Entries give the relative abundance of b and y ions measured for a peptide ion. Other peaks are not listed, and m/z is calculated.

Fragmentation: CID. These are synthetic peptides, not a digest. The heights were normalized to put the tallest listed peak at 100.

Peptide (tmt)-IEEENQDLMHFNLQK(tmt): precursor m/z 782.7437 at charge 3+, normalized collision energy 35
343.254 7 b1
376.276 27 y1
439.768 1 y5^2+
472.297 11 b2
504.334 45 y2
508.298 51 y6^2+
573.818 9 y7^2+
601.339 15 b3
617.418 36 y3
687.874 5 y9^2+
730.382 22 b4
731.461 100 y4
734.851 54 b10^2+
751.903 2 y10^2+
808.385 26 b11^2+
808.924 38 y11^2+
844.425 9 b5
865.406 35 b12^2+
873.446 8 y12^2+
878.530 97 y5
921.948 29 b13^2+
937.967 8 y13^2+
972.484 9 b6
985.978 15 b14^2+
1002.488 5 y14^2+
1015.589 34 y6
1087.510 70 b7
1146.629 9 y7
1200.595 32 b8
1259.713 1 y8
1331.635 66 b9
1374.740 1 y9
1468.694 2 b10

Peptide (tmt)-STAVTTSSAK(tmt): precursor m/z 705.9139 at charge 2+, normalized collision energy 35
317.202 7 b1
361.716 1 y5^2+
376.276 44 y1
412.240 3 y6^2+
418.250 21 b2
447.313 22 y2
461.774 10 y7^2+
489.287 48 b3
534.345 38 y3
547.816 4 y9^2+
588.355 69 b4
621.377 57 y4
689.403 50 b5
722.425 23 y5
790.451 16 b6
823.472 100 y6
877.483 15 b7
922.541 37 y7
964.515 10 b8
993.578 29 y8
1035.552 23 b9
1094.625 18 y9

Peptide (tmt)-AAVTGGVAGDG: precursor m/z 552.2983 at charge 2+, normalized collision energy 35
191.066 6 y2
248.088 9 y3
301.207 7 b1
319.125 35 y4
372.244 3 b2
418.193 2 y5
471.313 30 b3
475.215 4 y6
532.236 11 y7
572.361 12 b4
629.382 5 b5
633.284 16 y8
686.403 14 b6
732.352 2 y9
785.472 100 b7
803.389 2 y10
856.509 33 b8
913.530 8 b9

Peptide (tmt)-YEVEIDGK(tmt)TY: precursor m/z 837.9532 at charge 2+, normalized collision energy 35
393.234 7 b1
522.276 22 b2
621.345 11 b3
640.387 2 y3
697.408 100 y4
747.416 9 b9^2+
750.387 23 b4
812.435 11 y5
863.471 9 b5
925.519 13 y6
978.498 72 b6
1035.520 2 b7
1054.562 14 y7
1153.630 13 y8
1282.673 9 y9

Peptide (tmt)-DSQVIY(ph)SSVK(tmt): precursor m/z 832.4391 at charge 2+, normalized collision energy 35
345.197 65 b1
376.276 77 y1
432.229 17 b2
475.344 22 y2
552.799 1 y7^2+
560.288 92 b3
562.376 23 y3
649.408 44 y4
659.356 100 b4
660.344 20 y9^2+
772.440 68 b5
892.438 59 y5
1005.522 85 y6
1015.470 33 b6
1102.502 11 b7
1104.590 65 y7
1189.534 4 b8
1232.649 1 y8
1288.602 10 b9
1319.681 67 y9

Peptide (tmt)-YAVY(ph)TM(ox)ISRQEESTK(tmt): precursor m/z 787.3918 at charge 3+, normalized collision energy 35
239.165 3 y2^2+
376.276 9 y1
393.234 11 b1
464.271 10 b2
475.753 1 y6^2+
477.323 5 y2
553.804 6 y7^2+
563.339 8 b3
564.355 19 y3
597.320 18 y8^2+
653.862 11 y9^2+
693.398 17 y4
705.838 6 b9^2+
727.380 8 y10^2+
769.867 100 b10^2+
777.903 6 y11^2+
806.369 2 b4
822.441 7 y5
834.389 13 b11^2+
898.910 15 b12^2+
907.416 2 b5
942.426 2 b13^2+
948.952 9 y13^2+
950.499 9 y6
984.471 17 y14^2+
992.950 3 b14^2+
1054.452 8 b6
1167.536 5 b7

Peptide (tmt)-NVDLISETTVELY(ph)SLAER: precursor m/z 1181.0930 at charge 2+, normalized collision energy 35
344.213 6 b1
375.199 4 y3
443.282 12 b2
488.283 6 y4
558.308 91 b3
575.315 9 y5
671.393 56 b4
681.321 3 y11^2+
745.842 6 y12^2+
784.477 52 b5
789.358 5 y13^2+
818.344 23 y6
845.900 9 y14^2+
871.509 19 b6
902.442 15 y15^2+
931.428 33 y7
959.956 8 y16^2+
1000.551 31 b7
1009.490 19 y17^2+
1060.471 23 y8
1101.599 33 b8
1159.539 100 y9
1202.647 12 b9
1260.587 26 y10
1301.715 20 b10
1361.635 35 y11
1430.758 32 b11
1490.677 9 y12
1543.842 12 b12
1577.709 63 y13
1690.794 25 y14
1786.871 10 b13
1803.878 44 y15
1873.903 1 b14
1918.905 10 y16
1986.987 6 b15

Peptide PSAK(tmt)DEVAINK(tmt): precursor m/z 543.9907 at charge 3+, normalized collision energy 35
185.092 2 b2
256.129 2 b3
302.205 3 y3^2+
307.197 13 b4^2+
337.724 2 y4^2+
364.711 40 b5^2+
376.276 23 y1
387.258 5 y5^2+
429.232 36 b6^2+
451.779 2 y6^2+
478.766 64 b7^2+
490.319 100 y2
509.293 3 y7^2+
514.285 72 b8^2+
570.827 42 b9^2+
603.403 55 y3
613.387 16 b4
627.848 13 b10^2+
674.440 63 y4
687.922 5 y8^2+
723.440 5 y9^2+
728.414 16 b5
766.956 3 y10^2+
773.508 16 y5
857.457 5 b6
902.551 7 y6
956.525 3 b7
1017.578 1 y7
1027.562 1 b8

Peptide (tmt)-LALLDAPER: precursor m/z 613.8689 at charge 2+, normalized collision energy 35
175.119 1 y1
343.254 5 b1
401.214 2 y3
414.291 4 b2
472.251 100 y4
527.375 5 b3
587.278 2 y5
640.460 3 b4
700.362 2 y6
755.486 94 b5
813.446 2 y7
826.524 6 b6
884.484 4 y8
1052.619 4 b8

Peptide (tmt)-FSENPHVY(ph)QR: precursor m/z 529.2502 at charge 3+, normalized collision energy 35
175.119 11 y1
303.178 4 y2
323.141 2 y4^2+
377.239 4 b1
391.671 29 y5^2+
440.197 94 y6^2+
464.271 13 b2
471.238 47 b6^2+
497.219 60 y7^2+
520.772 100 b7^2+
546.207 42 y3
561.740 3 y8^2+
593.313 13 b3
605.256 4 y9^2+
642.287 9 b8^2+
645.276 71 y4
706.316 18 b9^2+
707.356 51 b4
782.335 17 y5
804.409 2 b5
879.387 10 y6
941.468 1 b6
993.430 1 y7

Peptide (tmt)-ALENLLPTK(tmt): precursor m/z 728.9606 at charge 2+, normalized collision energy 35
301.207 8 b1
376.276 11 y1
414.291 7 b2
477.323 3 y2
543.334 17 b3
574.376 100 y3
657.377 17 b4
687.460 26 y4
770.461 37 b5
800.544 7 y5
883.545 75 b6
914.587 14 y6
1043.630 8 y7
1081.646 3 b8
1156.714 8 y8

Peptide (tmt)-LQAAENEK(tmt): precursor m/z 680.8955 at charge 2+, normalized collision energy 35
343.254 58 b1
374.706 6 y4^2+
376.276 76 y1
410.224 4 y5^2+
471.313 84 b2
505.318 20 y2
509.772 6 y7^2+
542.350 60 b3
613.387 51 b4
619.361 84 y3
742.430 68 b5
748.404 47 y4
819.441 82 y5
856.473 24 b6
890.478 100 y6
985.515 74 b7
1018.537 84 y7